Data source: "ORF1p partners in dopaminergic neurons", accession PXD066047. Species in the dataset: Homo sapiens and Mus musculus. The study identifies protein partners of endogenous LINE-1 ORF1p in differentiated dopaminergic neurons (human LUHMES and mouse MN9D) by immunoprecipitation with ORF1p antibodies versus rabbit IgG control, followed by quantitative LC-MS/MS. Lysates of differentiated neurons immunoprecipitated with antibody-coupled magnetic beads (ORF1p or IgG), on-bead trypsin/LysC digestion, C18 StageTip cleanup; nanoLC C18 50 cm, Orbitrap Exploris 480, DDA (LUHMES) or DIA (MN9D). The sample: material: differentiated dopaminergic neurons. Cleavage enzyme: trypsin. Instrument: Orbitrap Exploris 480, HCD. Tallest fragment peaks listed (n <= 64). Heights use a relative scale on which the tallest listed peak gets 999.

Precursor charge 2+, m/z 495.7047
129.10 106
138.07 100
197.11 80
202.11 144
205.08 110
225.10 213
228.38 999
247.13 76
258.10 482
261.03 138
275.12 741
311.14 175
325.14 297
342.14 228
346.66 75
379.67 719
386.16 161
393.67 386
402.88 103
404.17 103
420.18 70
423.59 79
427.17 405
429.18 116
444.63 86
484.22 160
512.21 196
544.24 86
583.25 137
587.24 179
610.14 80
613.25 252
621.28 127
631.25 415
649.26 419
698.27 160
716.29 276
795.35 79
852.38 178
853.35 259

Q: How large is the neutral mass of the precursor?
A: 989.395 Da, from (m/z − 1.00728) × 2.

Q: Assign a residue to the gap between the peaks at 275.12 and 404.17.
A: The spacing comes out at 129.05. That corresponds to glutamate (E), residue mass 129.04.

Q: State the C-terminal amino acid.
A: Aspartate (D).

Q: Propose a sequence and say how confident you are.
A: HHEASSHAD - confident

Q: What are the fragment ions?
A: 205.08: y2+; 342.14: y3+; 429.18: y4+; 587.24: y6+; 716.29: y7+; 853.35: y8+; 427.17: y8++; 275.12: b2+; 404.17: b3+; 649.26: b6+; 325.14: b6++; 393.67: b7++; 698.27: y7-H2O+; 386.16: b3-H2O+; 544.24: b5-H2O+; 631.25: b6-H2O+; 420.18: b8-H2O++; 247.13: a2+; 621.28: a6+; 197.11: internal SH-CO; 225.10: internal SH

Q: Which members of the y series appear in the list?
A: y2, y3, y4, y6, y7 and y8.

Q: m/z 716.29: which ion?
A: Ion: y7+. m/z: 716.29. Corresponds to the last 7 residues (EASSHAD), charge 1+.